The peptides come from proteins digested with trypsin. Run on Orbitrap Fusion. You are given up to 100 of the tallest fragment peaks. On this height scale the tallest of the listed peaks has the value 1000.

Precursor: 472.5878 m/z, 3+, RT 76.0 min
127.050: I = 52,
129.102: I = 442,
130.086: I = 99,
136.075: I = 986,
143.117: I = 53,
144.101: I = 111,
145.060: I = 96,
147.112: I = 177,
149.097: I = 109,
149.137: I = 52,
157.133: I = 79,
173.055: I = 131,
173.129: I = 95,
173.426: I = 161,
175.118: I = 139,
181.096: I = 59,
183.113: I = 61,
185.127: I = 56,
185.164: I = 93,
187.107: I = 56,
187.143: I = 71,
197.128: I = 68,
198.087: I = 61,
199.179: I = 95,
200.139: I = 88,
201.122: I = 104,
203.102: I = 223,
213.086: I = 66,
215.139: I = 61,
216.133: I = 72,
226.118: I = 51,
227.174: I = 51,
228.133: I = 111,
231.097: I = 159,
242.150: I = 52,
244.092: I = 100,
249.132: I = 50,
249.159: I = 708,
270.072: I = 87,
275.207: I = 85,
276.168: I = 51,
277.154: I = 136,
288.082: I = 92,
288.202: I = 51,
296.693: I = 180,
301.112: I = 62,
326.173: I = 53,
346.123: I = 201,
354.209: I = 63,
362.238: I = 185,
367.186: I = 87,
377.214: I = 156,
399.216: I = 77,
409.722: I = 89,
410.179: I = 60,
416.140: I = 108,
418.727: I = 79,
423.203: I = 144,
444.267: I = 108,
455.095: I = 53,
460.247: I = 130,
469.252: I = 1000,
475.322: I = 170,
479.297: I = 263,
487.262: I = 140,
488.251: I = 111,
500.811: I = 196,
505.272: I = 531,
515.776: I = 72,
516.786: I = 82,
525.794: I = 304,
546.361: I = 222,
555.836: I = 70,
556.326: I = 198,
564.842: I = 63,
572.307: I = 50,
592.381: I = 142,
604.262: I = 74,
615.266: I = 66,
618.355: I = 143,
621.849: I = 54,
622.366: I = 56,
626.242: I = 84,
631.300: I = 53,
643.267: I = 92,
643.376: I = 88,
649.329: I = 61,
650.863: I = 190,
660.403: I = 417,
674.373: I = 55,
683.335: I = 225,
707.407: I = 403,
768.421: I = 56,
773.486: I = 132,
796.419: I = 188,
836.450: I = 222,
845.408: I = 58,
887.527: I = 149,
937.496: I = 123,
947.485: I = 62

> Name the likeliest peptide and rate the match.
N[Deamidated]GDQININALSKK
Assignment confidence: confident, 99%
Next best: none in contention

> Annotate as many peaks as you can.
{"y1-H2O": 129.102, "y1-NH3": 130.086, "a2": 145.060, "y1": 147.112, "b2": 173.055, "b3-H2O": 270.072, "y2": 275.207, "b3": 288.082, "internal GDQ": 301.112, "y3": 362.238, "b4": 416.140, "y8 2+": 444.267, "y4": 475.322, "y9 2+": 500.811, "y5": 546.361, "y10-H2O 2+": 555.836, "y10-NH3 2+": 556.326, "y10 2+": 564.842, "b6-NH3": 626.242, "b6": 643.267, "y6-NH3": 643.376, "y12 2+": 650.863, "y6": 660.403, "y7": 773.486, "y8": 887.527}

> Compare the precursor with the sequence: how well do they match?
Theoretical m/z = 472.5878, thus error = 0.0 ppm.